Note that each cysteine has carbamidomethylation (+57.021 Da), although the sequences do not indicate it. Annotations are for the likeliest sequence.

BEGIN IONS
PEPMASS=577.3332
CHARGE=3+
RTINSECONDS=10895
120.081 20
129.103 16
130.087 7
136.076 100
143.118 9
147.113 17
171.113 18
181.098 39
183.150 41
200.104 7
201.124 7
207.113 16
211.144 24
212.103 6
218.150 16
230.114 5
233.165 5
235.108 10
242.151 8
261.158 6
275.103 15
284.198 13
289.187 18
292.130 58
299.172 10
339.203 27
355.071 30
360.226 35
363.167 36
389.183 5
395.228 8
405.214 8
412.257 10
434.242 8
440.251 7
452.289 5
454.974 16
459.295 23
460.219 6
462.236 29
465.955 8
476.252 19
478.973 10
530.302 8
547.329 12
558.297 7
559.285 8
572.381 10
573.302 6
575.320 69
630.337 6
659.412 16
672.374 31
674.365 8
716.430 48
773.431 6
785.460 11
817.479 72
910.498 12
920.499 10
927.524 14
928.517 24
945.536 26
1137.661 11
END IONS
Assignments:
| m/z | ion |
|---|---|
| 129.10 | y1-H2O |
| 130.09 | y1-NH3 |
| 136.08 | immonium Y |
| 143.12 | internal AV-CO |
| 147.11 | y1 |
| 171.11 | internal AV |
| 183.15 | internal LP-CO |
| 200.10 | internal QA |
| 201.12 | y2-NH3 |
| 211.14 | internal LP |
| 212.10 | internal QT-H2O |
| 218.15 | y2 |
| 230.11 | internal QT |
| 242.15 | internal IQ |
| 275.10 | b2-NH3 |
| 284.20 | internal AVL |
| 289.19 | y3 |
| 292.13 | b2 |
| 299.17 | internal QAV |
| 339.20 | internal PIQ |
| 360.23 | y4 |
| 363.17 | b3 |
| 412.26 | internal QAVL |
| 434.24 | a4 |
| 440.25 | internal PIQT |
| 452.29 | internal LPIQ |
| 459.30 | y5 |
| 462.24 | b4 |
| 558.30 | b5-NH3 |
| 572.38 | y6 |
| 575.32 | b5 |
| 659.41 | y7 |
| 672.37 | b6 |
| 716.43 | y8 |
| 785.46 | b7 |
| 817.48 | y9 |
| 927.52 | y10-H2O |
| 928.52 | y10-NH3 |
| 945.54 | y10 |
| 1137.66 | y12-H2O |
Proposed sequence: YQAVLPIQTGSLVAAAK - 99%
Mods: none; Calculated monoisotopic mass: 1728.9774 Da; Explained intensity: 76%; Cleavages seen: 15 of 16; Taxon: Homo sapiens; Residues whose order the peaks leave open: Y1-Q2

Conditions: Origin (species): Homo sapiens. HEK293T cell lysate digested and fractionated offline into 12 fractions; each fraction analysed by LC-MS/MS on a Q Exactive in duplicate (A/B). Experimental condition: strain: HEK293T; material: cells; method: Q Exactive, data-dependent MS/MS. Peptides were produced with trypsin as the protease. Spectra were acquired by HCD fragmentation.